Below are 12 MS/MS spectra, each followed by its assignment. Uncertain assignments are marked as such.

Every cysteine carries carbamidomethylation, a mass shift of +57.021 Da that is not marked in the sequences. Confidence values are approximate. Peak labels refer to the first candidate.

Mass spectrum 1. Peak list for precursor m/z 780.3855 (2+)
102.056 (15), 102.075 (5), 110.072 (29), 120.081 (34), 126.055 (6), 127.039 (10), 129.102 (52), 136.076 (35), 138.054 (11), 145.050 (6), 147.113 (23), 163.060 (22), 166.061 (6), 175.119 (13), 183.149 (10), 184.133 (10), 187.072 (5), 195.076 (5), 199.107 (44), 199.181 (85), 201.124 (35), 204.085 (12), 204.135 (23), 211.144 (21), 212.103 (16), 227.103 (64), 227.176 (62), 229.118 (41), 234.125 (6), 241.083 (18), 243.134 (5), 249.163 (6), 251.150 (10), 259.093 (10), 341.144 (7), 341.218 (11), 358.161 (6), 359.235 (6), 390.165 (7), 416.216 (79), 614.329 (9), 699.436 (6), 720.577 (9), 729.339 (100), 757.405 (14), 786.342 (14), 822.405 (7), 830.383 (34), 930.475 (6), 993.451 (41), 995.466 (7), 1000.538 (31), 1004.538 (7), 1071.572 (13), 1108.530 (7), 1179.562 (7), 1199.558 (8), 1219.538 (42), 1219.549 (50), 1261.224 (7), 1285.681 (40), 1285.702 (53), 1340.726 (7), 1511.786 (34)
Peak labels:
  729.339 y7
  199.181 a2
  416.216 y4
  227.176 b2
  129.102 y1-H2O
  1219.549 y11
  993.451 y9
  136.076 imm(Y)
  830.383 y8
  204.135 y2
  147.113 y1
  341.218 b3
  390.165 PQ[+0.9840]Y internal
  341.144 NPQ[+0.9840] internal
Top candidate: LINPQ[+0.9840]YTPTDPDGK - good

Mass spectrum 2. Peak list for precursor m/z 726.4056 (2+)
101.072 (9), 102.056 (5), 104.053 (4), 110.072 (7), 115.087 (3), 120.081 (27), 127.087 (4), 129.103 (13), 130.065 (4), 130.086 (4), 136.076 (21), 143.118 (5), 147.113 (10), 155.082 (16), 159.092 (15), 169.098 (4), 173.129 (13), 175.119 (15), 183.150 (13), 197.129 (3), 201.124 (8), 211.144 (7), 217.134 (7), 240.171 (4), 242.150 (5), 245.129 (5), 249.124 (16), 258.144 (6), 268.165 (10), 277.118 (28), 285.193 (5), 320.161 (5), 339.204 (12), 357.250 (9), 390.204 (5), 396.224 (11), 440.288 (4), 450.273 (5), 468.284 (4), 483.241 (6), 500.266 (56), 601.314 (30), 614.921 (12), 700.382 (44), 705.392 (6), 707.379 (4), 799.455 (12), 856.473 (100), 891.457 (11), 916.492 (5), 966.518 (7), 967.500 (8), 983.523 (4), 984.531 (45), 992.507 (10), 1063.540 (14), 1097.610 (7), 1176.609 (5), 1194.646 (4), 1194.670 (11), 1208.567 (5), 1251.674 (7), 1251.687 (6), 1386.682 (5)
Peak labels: -
Top candidate: unidentified

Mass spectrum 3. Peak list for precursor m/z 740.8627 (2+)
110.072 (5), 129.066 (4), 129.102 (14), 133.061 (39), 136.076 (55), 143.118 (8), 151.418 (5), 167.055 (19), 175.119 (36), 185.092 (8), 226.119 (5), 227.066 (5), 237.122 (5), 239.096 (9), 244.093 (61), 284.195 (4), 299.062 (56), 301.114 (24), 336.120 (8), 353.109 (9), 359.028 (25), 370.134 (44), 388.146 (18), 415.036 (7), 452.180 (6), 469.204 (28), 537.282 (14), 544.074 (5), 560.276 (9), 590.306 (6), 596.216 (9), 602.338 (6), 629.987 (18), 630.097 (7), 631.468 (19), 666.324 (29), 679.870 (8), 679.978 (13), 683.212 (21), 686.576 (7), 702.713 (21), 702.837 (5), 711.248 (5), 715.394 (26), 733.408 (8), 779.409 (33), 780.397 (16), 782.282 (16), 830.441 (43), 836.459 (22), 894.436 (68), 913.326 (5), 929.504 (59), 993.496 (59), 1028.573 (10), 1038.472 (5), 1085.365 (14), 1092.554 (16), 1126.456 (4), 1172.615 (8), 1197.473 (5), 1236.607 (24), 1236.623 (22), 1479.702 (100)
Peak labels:
  1479.702 precursor
  894.436 y7
  244.093 b2
  929.504 y8-CH4SO
  993.496 y8
  370.134 b4-H2O
  830.441 y7-CH4SO
  175.119 y1
  779.409 y6
  666.324 y5
  469.204 b5-H2O
  301.114 b3
  1236.623 y11
  388.146 b4
  537.282 y4
  1028.573 y9-CH4SO
  590.306 y10^2
  227.066 b2-NH3
Top candidate: DQGSVVDIESM[+15.9949]KR with an M+1 precursor - firm

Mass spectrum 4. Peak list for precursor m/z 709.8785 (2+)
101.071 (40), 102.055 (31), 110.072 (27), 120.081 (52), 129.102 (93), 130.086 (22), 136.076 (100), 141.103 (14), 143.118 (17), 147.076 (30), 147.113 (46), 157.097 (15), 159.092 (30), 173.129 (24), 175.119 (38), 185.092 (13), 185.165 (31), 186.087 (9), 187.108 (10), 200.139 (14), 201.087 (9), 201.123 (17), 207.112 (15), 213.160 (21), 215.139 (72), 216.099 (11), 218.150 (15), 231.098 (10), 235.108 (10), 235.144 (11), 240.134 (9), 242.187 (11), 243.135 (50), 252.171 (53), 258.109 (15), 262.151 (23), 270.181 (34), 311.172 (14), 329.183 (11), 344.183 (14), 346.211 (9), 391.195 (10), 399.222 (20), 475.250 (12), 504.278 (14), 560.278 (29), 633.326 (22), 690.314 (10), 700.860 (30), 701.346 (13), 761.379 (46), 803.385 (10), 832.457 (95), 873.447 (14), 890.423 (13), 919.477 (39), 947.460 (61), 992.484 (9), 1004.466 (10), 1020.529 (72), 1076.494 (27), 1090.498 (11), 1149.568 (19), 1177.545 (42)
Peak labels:
  832.457 y7
  129.102 a1
  1020.529 y9
  252.171 b2-H2O
  120.081 imm(F)
  147.113 y1
  101.071 imm(Q)
  919.477 y8
  270.181 b2
  102.055 imm(E)
  130.086 y1-NH3
  399.222 b3
  1149.568 y10
  201.123 y2-NH3
  157.097 b1
  218.150 y2
  200.139 y2-H2O
  344.183 LET internal
  475.250 y4
  242.187 a2
  329.183 y3-NH3
  346.211 y3
Top candidate: [+27.9949]-KLETSPFIEQAK - tentative; alternatively K[+27.9949]LETSPFIEQAK - tentative
The doubt is over which residue is modified.

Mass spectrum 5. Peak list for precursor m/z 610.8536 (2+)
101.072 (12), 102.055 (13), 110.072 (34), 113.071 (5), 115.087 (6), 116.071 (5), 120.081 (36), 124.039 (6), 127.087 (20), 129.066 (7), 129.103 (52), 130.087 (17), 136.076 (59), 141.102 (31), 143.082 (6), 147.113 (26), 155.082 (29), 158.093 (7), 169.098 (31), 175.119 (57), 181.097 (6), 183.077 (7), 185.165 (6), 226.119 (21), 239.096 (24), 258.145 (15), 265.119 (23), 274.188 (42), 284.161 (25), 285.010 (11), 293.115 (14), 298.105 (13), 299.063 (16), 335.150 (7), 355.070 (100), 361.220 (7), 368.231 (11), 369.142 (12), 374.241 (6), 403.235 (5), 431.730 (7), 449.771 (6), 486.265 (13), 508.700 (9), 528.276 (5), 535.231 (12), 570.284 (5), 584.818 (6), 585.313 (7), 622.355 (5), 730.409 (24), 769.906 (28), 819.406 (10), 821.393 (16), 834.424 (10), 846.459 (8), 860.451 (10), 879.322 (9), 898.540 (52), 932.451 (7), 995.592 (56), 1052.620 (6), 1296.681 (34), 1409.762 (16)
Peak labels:
  995.592 y10
  129.103 y1-H2O
  898.540 y9
  169.098 b2
  141.102 a2
  147.113 y1
  226.119 b3
  130.087 y1-NH3
  258.145 y2-NH3
  101.072 imm(Q)
  374.241 y3
  1052.620 y11
  449.771 y9^2
Top candidate: PAGPPGATVVVQK - good

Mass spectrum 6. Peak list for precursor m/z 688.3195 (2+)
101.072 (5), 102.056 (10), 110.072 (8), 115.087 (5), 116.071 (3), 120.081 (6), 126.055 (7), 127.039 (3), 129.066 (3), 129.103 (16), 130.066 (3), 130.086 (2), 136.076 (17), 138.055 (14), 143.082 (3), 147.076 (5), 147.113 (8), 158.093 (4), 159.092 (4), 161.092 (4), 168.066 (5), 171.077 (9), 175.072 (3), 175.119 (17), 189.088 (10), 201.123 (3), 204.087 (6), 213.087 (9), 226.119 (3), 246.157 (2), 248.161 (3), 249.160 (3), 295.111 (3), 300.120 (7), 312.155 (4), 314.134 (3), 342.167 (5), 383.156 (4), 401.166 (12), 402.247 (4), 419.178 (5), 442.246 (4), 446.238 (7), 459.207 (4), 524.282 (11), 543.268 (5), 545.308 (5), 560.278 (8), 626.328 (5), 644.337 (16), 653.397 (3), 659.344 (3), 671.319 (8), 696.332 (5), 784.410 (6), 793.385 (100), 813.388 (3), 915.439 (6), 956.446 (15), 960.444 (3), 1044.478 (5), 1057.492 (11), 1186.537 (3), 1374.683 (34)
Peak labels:
  793.385 y7
  175.119 y1
  136.076 imm(Y)
  956.446 y8
  401.166 b4-H2O
  524.282 y4
  1057.492 y9
  189.088 b2
  102.056 imm(E)
  171.077 b2-H2O
  300.120 b3-H2O
  120.081 imm(F)
  696.332 y6
  419.178 b4
  161.092 a2
  158.093 y1-NH3
  1186.537 y10
Top candidate: STETYPGDTTFR with an M+1 precursor - good

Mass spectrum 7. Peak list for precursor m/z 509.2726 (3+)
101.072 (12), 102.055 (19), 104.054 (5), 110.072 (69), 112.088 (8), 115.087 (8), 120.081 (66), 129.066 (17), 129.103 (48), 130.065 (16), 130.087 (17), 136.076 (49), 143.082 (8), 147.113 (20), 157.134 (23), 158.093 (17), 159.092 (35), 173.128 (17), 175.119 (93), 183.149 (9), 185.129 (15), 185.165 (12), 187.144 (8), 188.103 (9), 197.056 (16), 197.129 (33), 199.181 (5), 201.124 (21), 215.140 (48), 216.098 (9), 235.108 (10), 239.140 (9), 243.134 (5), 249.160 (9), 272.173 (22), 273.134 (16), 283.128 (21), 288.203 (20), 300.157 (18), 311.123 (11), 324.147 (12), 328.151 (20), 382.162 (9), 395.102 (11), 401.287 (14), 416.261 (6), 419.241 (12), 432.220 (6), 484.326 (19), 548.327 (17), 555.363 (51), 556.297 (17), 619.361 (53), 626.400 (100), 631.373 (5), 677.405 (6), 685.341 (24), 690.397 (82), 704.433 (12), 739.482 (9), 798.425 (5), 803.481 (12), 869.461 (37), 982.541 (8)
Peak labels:
  175.119 y1
  110.072 imm(H)
  120.081 imm(F)
  215.140 a2
  869.461 y7
  159.092 imm(W)
  685.341 y5
  272.173 y2
  102.055 a1
  158.093 y1-NH3
  556.297 y4
  419.241 y3
  982.541 y8
  112.088 imm(R-NH3)
  243.134 b2
  798.425 y6
Top candidate: EINWLAIEHFPR with an M+1 precursor - firm

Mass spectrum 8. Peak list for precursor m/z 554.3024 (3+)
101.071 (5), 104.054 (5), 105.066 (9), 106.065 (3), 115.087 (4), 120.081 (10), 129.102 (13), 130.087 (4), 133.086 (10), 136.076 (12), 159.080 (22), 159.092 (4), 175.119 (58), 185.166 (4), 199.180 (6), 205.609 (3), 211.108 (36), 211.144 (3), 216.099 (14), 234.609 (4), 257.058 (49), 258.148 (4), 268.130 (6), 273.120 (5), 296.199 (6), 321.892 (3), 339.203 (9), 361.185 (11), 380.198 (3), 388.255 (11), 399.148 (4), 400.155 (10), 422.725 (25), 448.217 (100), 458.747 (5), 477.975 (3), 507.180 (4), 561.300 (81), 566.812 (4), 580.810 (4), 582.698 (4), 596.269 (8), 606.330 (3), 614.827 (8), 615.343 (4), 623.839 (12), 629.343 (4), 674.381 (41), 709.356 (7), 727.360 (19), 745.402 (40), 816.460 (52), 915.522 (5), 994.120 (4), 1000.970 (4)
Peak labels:
  448.217 y4
  561.300 y5
  175.119 y1
  816.460 y8
  674.381 y6
  727.360 b7-H2O
  216.099 b2
  361.185 y3
  101.071 imm(Q)
  273.120 y2-NH3
  915.522 y9
Top candidate: SQDTLSLVAALLSADR with an M+1 precursor - firm

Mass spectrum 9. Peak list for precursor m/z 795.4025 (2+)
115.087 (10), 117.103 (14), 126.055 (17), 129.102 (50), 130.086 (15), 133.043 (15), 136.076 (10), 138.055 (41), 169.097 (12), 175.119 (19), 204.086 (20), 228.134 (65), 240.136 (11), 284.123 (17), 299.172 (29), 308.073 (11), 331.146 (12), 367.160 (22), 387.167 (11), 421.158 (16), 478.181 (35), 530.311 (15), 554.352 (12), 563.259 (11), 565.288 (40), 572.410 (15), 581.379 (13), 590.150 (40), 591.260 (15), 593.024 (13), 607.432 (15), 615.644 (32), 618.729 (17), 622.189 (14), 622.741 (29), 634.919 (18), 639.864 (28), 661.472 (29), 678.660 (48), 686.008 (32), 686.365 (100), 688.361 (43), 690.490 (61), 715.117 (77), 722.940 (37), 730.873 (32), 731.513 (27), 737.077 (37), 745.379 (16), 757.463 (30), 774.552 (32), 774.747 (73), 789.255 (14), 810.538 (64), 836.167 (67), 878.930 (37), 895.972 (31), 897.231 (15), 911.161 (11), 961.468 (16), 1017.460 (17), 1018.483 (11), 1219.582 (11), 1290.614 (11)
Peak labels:
  228.134 b2
  299.172 b3
  175.119 y1
  745.379 y7
  1290.614 y13
  1219.582 y12
Top candidate: VQAASTANTESPSVAR with an M+1 precursor - tentative

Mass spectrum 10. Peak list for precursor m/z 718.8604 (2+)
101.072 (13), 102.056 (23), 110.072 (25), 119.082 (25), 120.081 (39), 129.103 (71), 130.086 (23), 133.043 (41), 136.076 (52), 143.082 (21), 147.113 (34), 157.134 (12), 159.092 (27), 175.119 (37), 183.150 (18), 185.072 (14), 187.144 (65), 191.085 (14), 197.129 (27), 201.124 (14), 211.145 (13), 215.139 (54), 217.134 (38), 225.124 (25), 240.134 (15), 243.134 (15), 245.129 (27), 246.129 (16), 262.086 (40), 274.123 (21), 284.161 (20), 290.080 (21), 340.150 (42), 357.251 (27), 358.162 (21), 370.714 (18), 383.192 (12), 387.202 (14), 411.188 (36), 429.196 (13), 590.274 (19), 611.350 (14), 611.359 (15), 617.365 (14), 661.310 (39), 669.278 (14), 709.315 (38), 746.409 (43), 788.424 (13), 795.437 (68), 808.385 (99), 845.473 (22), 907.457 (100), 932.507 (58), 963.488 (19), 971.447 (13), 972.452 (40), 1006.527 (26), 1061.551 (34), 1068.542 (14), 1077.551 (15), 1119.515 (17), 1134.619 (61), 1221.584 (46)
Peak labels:
  187.144 a2
  932.507 y8
  215.139 b2
  1221.584 y10
  746.409 y6
  340.150 VEE-H2O internal
  133.043 imm(C(cam))
  175.119 y1
  1061.551 y9
  197.129 b2-H2O
  102.056 imm(E)
  845.473 y7
  358.162 VEE internal
  617.365 y5
Top candidate: TLCESVEETLVR with an M+1 precursor - firm

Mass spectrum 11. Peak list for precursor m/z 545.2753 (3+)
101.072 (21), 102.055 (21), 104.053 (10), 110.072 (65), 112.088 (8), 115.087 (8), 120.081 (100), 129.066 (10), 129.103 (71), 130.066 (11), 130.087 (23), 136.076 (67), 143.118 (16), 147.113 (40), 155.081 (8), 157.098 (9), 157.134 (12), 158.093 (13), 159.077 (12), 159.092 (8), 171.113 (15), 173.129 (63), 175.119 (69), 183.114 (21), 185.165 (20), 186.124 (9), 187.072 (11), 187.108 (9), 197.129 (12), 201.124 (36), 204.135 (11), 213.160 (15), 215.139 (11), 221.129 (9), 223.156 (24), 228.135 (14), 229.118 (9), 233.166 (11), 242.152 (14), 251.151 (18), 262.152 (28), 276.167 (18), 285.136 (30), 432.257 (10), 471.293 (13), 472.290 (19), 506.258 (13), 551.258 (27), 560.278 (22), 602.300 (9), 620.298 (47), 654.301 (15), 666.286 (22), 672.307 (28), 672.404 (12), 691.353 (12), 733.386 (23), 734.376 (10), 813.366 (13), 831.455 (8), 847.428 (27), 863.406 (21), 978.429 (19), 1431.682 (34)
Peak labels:
  120.081 imm(F)
  175.119 y1
  110.072 imm(H)
  620.298 y5
  285.136 b2
  672.307 b6
  847.428 y7
  733.386 y6
  101.072 imm(Q)
  102.055 imm(E)
  276.167 y2
  654.301 b6-H2O
  158.093 y1-NH3
  506.258 y4
  112.088 imm(R-NH3)
Top candidate: FHTGTQININTETR with an M+2 precursor - good

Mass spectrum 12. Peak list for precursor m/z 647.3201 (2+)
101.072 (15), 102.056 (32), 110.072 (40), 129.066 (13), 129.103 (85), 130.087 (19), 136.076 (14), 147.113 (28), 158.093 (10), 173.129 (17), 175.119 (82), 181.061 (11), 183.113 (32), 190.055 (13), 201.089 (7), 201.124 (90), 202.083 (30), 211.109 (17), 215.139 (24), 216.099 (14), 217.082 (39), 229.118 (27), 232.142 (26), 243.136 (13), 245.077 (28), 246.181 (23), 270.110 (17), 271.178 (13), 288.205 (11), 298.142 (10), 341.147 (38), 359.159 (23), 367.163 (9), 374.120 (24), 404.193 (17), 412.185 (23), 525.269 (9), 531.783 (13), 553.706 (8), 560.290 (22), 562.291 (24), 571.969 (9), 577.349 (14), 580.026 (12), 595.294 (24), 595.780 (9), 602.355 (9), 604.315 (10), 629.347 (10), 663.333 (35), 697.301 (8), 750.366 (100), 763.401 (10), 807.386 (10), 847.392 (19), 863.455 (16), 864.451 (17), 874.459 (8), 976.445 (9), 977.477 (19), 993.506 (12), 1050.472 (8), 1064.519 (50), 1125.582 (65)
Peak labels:
  750.366 y8
  201.124 a2
  129.103 y1-H2O
  1064.519 y11
  663.333 y7
  102.056 a1
  202.083 GSG internal
  147.113 y1
  229.118 b2
  562.291 y6
  412.185 b4-H2O
  246.181 y2
  359.159 SGDV internal
  130.087 y1-NH3
  977.477 y10
  211.109 b2-H2O
  864.451 y9 13C
  863.455 y9
  298.142 b3-H2O
  525.269 b5-H2O
Top candidate: EVSNLSTGSGDVK with an M+1 precursor - firm

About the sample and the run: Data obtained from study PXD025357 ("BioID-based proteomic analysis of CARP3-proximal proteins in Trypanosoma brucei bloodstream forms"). The specimen is from Trypanosoma brucei. Proteins were subjected to digestion with trypsin. The spectra were recorded on Q Exactive. Fragment m/z values are singly charged equivalents where a charge could be assigned, and as recorded otherwise.